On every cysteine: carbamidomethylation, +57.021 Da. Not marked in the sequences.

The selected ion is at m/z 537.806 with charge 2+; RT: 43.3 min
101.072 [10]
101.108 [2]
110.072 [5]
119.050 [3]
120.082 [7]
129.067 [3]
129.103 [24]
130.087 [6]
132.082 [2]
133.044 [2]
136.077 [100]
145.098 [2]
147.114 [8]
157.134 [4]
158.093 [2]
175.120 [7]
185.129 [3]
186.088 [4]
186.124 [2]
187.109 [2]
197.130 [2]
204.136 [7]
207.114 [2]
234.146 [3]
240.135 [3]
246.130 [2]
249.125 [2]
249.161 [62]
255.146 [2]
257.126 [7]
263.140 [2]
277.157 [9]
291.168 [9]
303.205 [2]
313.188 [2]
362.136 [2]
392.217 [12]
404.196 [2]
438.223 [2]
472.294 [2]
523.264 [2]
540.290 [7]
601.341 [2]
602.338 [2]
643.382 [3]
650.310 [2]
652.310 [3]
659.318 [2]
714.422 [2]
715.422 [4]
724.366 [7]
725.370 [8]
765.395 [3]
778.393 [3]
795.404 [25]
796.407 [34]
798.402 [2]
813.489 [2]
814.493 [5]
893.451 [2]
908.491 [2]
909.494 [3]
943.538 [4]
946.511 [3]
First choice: KGELACIVGK
P(correct): 0.90
Mods: only the fixed ones; Chemical formula: C46H83N13O14S; Calculated mass: 1073.5903 Da; Intensity explained: 12%; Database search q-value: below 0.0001; Measured neutral mass: 1073.597 Da; Residues whose order the peaks leave open: E3-C6
Assignments:
a(1): 101.108
y(1)-H2O: 129.103
y(1)-NH3: 130.087
C(cam) immonium: 133.044
y(1): 147.114
b(2): 186.124
y(2)-NH3: 187.109
y(2): 204.136
y(3): 303.205
b(6): 659.318
y(9): 946.511

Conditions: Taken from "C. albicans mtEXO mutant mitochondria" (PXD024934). Species of origin: Candida albicans. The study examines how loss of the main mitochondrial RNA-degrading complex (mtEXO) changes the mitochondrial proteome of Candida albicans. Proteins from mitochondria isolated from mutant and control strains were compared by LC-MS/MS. Conditions of this sample: material: isolated mitochondria; extract: FASP trypsin digest. The enzyme used for digestion was trypsin. These are HCD spectra acquired on LTQ Orbitrap Elite.